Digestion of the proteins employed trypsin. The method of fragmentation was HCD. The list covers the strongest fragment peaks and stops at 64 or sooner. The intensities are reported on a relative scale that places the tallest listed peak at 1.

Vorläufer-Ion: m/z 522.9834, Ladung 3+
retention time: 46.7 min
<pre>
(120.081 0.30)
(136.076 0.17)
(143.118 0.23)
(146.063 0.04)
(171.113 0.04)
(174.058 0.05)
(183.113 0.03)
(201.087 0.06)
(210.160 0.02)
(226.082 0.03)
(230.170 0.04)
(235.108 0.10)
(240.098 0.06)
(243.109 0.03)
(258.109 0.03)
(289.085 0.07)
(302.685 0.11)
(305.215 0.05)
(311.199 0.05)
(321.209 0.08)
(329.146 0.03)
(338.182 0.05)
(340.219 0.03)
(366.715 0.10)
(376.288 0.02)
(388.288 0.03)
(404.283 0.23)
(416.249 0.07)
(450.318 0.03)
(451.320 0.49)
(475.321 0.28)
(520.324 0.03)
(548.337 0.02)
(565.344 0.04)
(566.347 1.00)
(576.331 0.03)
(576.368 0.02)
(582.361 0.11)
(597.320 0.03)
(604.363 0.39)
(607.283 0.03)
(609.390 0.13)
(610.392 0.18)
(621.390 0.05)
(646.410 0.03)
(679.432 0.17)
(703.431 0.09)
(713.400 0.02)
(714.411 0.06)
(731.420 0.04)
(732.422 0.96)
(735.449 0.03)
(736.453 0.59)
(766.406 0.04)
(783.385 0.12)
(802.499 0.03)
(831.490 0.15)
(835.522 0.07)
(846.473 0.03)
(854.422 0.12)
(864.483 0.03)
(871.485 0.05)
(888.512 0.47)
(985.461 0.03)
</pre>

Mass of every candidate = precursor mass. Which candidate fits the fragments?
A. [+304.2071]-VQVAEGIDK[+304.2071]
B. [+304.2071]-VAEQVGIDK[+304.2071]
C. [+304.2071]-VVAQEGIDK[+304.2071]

B fits best. b and y ions with a match: 8 for A, 12 for B and 8 for C.

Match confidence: secure, 99%
Peaks accounted for: 566.347: y_2+, 732.422: b_4+, 736.453: y_4+, 451.320: y_1+, 888.512: b_6+, 604.363: b_3+, 475.321: b_2+, 143.118: GI-CO internal, 404.283: b_1+, 679.432: y_3+, 831.490: b_5+, 835.522: y_5+, 201.087: AE internal, 714.411: b_4-H2O+, 240.098: EQ-H2O internal, 871.485: b_6-NH3+, 305.215: cleaved tag, 171.113: GI internal, 258.109: EQ internal, 329.146: AEQ internal, 340.219: y_3++, 576.368: a_3+, 376.288: a_1+, 548.337: y_2-H2O+